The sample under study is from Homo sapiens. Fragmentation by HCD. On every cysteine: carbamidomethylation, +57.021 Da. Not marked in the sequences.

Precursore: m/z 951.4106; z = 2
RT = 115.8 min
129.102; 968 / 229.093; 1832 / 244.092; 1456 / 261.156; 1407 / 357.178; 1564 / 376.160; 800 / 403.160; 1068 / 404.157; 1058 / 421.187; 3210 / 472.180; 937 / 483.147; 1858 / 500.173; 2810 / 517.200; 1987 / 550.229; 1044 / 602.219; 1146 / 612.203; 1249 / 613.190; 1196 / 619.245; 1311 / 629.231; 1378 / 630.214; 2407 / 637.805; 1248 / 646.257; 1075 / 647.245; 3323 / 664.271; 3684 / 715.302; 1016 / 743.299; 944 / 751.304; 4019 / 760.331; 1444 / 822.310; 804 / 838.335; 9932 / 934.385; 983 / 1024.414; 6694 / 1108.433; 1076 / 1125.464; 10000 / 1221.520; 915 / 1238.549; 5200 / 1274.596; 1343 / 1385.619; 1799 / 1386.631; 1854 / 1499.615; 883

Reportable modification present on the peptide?
Nope.

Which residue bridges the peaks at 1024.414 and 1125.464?
Difference 101.050, in line with threonine (T) (residue mass 101.048).

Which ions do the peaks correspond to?
261.156,y2
421.187,y3
550.229,y4
751.304,y6
838.335,y7
1024.414,y8
1125.464,y9
1385.619,y11
403.160,b4
517.200,b5
664.271,b6
1238.549,b11
129.102,y1-H2O
404.157,y3-NH3
1108.433,y9-NH3
500.173,b5-NH3
646.257,b6-H2O
647.245,b6-NH3
760.331,b7-NH3
1221.520,b11-NH3
229.093,internal NN
244.092,internal NE
376.160,internal NNF
1386.631,y11 iso1

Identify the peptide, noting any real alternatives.
1. SSNNNFLTWSSNECNK [almost certain]

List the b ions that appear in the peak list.
b4, b5, b6 and b11.